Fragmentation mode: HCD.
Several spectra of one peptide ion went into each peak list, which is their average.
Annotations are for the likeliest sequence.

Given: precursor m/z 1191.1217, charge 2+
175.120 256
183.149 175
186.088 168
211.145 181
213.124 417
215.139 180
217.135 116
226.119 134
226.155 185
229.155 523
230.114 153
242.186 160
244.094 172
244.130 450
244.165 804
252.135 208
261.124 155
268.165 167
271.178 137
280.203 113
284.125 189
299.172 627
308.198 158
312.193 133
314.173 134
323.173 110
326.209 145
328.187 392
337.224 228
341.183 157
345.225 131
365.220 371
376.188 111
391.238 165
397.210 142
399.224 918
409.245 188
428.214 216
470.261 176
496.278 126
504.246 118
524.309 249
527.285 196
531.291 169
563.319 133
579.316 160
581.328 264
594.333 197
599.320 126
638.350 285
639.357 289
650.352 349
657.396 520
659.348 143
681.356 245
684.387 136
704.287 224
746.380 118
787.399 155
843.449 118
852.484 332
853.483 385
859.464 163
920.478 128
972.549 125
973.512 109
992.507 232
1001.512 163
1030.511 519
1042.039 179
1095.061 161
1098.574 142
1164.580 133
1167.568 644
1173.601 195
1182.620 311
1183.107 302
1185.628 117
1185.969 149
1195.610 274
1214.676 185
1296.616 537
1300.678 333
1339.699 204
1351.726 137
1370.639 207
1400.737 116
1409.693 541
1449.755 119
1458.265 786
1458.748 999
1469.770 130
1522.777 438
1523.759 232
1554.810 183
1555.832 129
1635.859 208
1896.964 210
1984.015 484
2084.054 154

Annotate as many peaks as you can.
y1+	175.120
b2+	186.088
int(VSG-H2O)	226.119
int(VSG)	244.130
a3+	271.178
b3+	299.172
y3+	345.225
y5+	531.291
b7+	599.320
y6+	659.348
b8+	746.380
y7+	787.399
b9+	859.464
y16++	920.478
b10+	972.549
y18++	992.507
y9+	1030.511
y19++	1042.039
b21-H2O++	1095.061
y20++	1098.574
y10+	1167.568
precursor-NH3++	1182.620
precursor-NH3++ iso1	1183.107
b12+	1214.676
y11+	1296.616
b13+	1351.726
y12+	1409.693
y13+	1522.777
y13+ iso1	1523.759
y14+	1635.859
y17+	1896.964
y18+	1984.015

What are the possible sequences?
NALVSGGFLLLEHGWQQGEAVR 99%

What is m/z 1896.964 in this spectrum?
Ion y17+ is the peak at m/z 1896.964: the last 17 residues (GGFLLLEHGWQQGEAVR), charge 1+.